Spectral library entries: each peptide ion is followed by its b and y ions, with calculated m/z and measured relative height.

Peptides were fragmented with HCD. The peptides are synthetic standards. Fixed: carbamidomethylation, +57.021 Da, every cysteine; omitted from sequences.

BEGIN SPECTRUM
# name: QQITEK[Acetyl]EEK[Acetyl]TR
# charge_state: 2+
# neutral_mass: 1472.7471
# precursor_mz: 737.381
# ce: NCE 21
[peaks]
(175.119 13) [y1];(257.124 32) [b2];(276.167 27) [y2];(370.208 19) [b3];(446.272 21) [y3];(502.256 6) [y7^2];(552.780 52) [y8^2];(575.315 34) [y4];
(600.299 17) [b5];(609.322 28) [y9^2];(673.352 3) [y10^2];(704.357 62) [y5];(770.404 4) [b6];(874.463 66) [y6];(899.447 3) [b7];(1003.505 45) [y7];
(1028.490 6) [b8];(1104.553 100) [y8];(1198.595 3) [b9];(1217.637 50) [y9]
END SPECTRUM

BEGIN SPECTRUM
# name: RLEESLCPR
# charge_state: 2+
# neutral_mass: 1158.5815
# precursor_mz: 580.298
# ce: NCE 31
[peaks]
(175.119 20) [y1];(270.192 9) [b2];(272.172 26) [y2];(399.235 31) [b3];(432.202 9) [y3];(528.278 40) [b4];(545.286 6) [y4];(615.310 23) [b5];
(632.318 54) [y5];(728.394 54) [b6];(761.361 46) [y6];(888.424 100) [b7];(890.404 43) [y7];(985.477 9) [b8];(1003.488 77) [y8]
END SPECTRUM

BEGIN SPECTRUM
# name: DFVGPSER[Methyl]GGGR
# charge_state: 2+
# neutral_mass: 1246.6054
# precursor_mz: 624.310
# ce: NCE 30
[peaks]
(175.119 2) [y1];(263.103 16) [b2];(346.183 3) [y4];(362.171 2) [b3];(415.217 4) [y8^2];(443.728 5) [y9^2];(493.262 5) [y10^2];(516.300 2) [y5];
(566.797 100) [y11^2];(886.449 2) [y9]
END SPECTRUM

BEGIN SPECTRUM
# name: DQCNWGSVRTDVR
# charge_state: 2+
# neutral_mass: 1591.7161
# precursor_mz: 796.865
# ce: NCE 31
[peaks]
(175.119 10) [y1];(244.093 2) [b2];(274.187 100) [y2];(404.123 2) [b3];(490.262 1) [y4];(675.323 1) [y11^2];(704.246 1) [b5];(739.352 33) [y12^2];
(1204.516 9) [b10];(1319.543 57) [b11];(1418.612 2) [b12]
END SPECTRUM

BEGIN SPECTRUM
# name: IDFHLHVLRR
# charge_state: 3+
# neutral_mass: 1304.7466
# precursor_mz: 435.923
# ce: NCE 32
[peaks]
(175.119 32) [y1];(229.118 9) [b2];(272.190 2) [y4^2];(331.220 2) [y2];(340.719 14) [y5^2];(397.261 34) [y6^2];(444.304 4) [y3];(465.791 35) [y7^2];
(513.246 5) [b4];(539.325 72) [y8^2];(543.373 4) [y4];(566.325 2) [b9^2];(596.839 100) [y9^2];(680.431 9) [y5];(793.516 3) [y6];(862.457 2) [b7]
END SPECTRUM

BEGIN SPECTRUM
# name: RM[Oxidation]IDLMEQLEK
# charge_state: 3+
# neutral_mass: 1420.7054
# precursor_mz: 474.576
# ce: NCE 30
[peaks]
(147.113 28) [y1];(195.123 14) [y3^2];(266.631 10) [b4^2];(276.155 14) [y2];(304.144 10) [b2];(389.239 21) [y3];(417.228 17) [b3];(517.298 19) [y4];
(532.255 100) [b4];(645.339 91) [b5];(646.341 97) [y5];(776.379 15) [b6];(777.381 41) [y6];(890.465 8) [y7];(905.422 2) [b7]
END SPECTRUM

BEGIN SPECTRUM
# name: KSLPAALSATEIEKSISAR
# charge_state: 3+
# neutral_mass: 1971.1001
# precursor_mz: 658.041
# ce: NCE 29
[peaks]
(175.119 4) [y1];(216.134 6) [b2];(246.156 2) [y2];(329.218 17) [b3];(331.203 6) [y6^2];(333.188 4) [y3];(395.725 2) [y7^2];(446.272 4) [y4];
(452.267 5) [y8^2];(470.777 1) [b10^2];(497.308 2) [b5];(516.788 2) [y9^2];(533.304 22) [y5];(535.298 2) [b11^2];(567.312 3) [y10^2];(568.345 3) [b6];
(602.830 2) [y11^2];(646.346 9) [y12^2];(661.399 13) [y6];(681.429 3) [b7];(702.888 9) [y13^2];(738.407 9) [y14^2];(763.925 1) [b15^2];(768.461 1) [b8];
(773.925 10) [y15^2];(790.442 17) [y7];(822.452 100) [y16^2];(839.499 2) [b9];(878.994 12) [y17^2];(903.526 9) [y8];(922.510 21) [y18^2];(940.546 2) [b10];
(1032.568 5) [y9];(1069.589 6) [b11];(1133.616 7) [y10];(1182.673 1) [b12];(1204.653 4) [y11];(1291.685 6) [y12];(1311.715 2) [b13];(1404.769 1) [y13]
END SPECTRUM